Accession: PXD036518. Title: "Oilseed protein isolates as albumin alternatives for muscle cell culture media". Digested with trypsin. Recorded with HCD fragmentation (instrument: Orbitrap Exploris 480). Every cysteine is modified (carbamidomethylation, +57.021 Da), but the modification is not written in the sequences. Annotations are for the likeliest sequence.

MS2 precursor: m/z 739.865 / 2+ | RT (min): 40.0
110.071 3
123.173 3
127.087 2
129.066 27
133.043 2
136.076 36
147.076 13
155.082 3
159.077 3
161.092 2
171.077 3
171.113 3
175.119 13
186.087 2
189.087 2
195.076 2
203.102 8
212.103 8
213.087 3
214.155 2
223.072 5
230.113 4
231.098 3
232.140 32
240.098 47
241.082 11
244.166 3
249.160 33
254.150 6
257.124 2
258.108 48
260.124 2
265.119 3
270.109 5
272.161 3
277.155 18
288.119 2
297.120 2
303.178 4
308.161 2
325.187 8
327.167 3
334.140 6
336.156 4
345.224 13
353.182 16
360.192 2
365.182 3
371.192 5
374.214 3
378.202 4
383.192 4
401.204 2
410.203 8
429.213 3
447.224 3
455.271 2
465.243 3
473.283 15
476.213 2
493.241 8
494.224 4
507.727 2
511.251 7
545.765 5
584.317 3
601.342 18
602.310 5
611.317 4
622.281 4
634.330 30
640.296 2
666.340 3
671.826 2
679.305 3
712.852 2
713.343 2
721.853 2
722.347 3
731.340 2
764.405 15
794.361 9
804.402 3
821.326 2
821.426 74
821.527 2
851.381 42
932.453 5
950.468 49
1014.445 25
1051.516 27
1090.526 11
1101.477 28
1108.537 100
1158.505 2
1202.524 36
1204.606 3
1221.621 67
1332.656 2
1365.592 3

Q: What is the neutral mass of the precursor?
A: The neutral mass is 1477.715 Da, from (m/z − 1.00728) × 2.

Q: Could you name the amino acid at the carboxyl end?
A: Arginine, i.e. R.

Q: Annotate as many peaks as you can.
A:
y1+ +R 175.119
y2+ +G 232.140
y3+ +I 345.224
y4+ +Q 473.283
y5+ +Q 601.342
y6+ +Y 764.405
y7+ +G 821.426
y8+ +E 950.468
y9+ +T 1051.516
y10+ +G 1108.537
y11+ +L 1221.621
y11++ 611.317
b2+ +EQ 258.108
b3+ +L 371.192
y4-H2O+ 455.271
y5-NH3+ 584.317
y7-NH3+ 804.402
y8-H2O+ 932.453
y10-H2O+ 1090.526
y10-H2O++ 545.765
y11-H2O++ 602.310
y12-NH3+ 1332.656
y12-H2O++ 666.340
b2-H2O+ 240.098
b2-NH3+ 241.082
b3-H2O+ 353.182
b4-H2O+ 410.203
b5-H2O+ 511.251
b6-H2O+ 640.296
a2+ 230.113
GT internal 159.077
LG internal 171.113
TE-CO internal 203.102
TE-H2O internal 213.087
TE internal 231.098
LGT-H2O internal 254.150
QQ internal 257.124
GTE-H2O internal 270.109
LGT internal 272.161
GTE internal 288.119
LGTE internal 401.204
immonium Y 136.076

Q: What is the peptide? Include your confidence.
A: EQLGTEGYQQIGR [0.99]
Probably mixed in: LYTSYGCPYAQR [z=2] - b2+ 277.155, y2+ 303.178, y3+ 374.214, b3+ 378.202, y5+ 634.330, y6+ 794.361, y7+ 851.381, y8+ 1014.445, y9+ 1101.477, y10+ 1202.524, y11+ 1365.592